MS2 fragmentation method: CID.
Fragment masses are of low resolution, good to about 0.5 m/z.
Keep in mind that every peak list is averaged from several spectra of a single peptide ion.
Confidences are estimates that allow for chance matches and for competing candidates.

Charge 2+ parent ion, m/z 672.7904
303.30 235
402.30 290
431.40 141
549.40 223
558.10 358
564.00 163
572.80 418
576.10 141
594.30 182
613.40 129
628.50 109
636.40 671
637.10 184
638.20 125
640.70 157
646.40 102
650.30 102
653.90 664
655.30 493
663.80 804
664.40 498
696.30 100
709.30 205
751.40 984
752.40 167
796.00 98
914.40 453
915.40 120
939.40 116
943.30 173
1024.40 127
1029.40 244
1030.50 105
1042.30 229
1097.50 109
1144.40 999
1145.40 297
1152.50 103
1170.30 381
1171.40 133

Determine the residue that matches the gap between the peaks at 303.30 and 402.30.
The residue mass of valine (V) is 99.07, which matches the gap of 99.00.

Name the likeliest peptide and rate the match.
SIDDYDSM[Oxidation]VQR
Probability correct: 0.99

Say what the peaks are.
* 303.30 = y(2)+
* 402.30 = y(3)+
* 431.40 = b(4)+
* 549.40 = y(4)+
* 572.80 = y(9)++
* 594.30 = b(5)+
* 636.40 = y(5)+
* 663.80 = parent-H2O++
* 709.30 = b(6)+
* 751.40 = y(6)+
* 752.40 = y(6)+ iso1
* 914.40 = y(7)+
* 915.40 = y(7)+ iso1
* 943.30 = b(8)+
* 1024.40 = b(9)-H2O+
* 1029.40 = y(8)+
* 1030.50 = y(8)+ iso1
* 1042.30 = b(9)+
* 1144.40 = y(9)+
* 1145.40 = y(9)+ iso1
* 1152.50 = b(10)-H2O+
* 1170.30 = b(10)+
* 1171.40 = b(10)+ iso1

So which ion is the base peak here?
The peak at m/z 1144.40 belongs to y(9)+, i.e. the last 9 residues (DDYDSMVQR), charge 1+.

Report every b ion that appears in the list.
b4, b5, b6, b8, b9 and b10.